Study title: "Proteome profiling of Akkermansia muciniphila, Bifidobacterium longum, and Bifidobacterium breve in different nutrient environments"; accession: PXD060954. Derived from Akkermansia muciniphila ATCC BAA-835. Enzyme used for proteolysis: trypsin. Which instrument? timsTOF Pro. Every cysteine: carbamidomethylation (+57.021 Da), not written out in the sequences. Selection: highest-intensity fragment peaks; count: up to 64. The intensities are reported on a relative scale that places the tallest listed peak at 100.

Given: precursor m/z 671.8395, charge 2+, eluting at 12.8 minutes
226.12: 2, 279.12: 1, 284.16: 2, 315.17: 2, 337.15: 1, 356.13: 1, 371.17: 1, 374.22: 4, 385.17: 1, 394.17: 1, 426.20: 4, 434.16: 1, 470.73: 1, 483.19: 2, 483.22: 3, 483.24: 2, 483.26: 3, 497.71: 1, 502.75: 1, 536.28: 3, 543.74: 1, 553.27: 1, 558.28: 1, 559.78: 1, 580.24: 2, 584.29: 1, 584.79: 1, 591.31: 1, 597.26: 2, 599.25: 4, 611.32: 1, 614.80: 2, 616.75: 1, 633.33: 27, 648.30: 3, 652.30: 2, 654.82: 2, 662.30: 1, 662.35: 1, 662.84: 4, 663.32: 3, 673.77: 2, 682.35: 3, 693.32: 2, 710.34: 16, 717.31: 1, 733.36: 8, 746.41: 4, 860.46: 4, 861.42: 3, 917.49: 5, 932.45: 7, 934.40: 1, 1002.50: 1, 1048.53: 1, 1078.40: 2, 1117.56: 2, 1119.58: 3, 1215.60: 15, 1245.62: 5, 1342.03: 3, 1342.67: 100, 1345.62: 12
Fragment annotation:
536.28  y4
633.33  y5
746.41  y6
860.46  y7
917.49  y8
1117.56  y10
1245.62  y11
226.12  b2
426.20  b4
483.22  b5
597.26  b6
710.34  b7
614.80  y11-NH3^2+
580.24  b6-NH3
693.32  b7-NH3
682.35  a7
662.84  precursor-H2O^2+
663.32  precursor-NH3^2+
1342.67  precursor
Leading candidate: PQAEGNIPYTPR, 99%
Modified residues: none | Formula: C59H91N17O19 | Mass error: -2.4 ppm | Bonds covered: 7 of 11 | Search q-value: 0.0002 | From protein: ATPase AAA-2 domain protein (Amuc_0059, B2ULB6) | Position in protein: 72-83 | Protein's organism: Akkermansia muciniphila | Precursor neutral mass: 1341.664 Da | Order not fixed by the main ion series: A3-E4, Y9-R12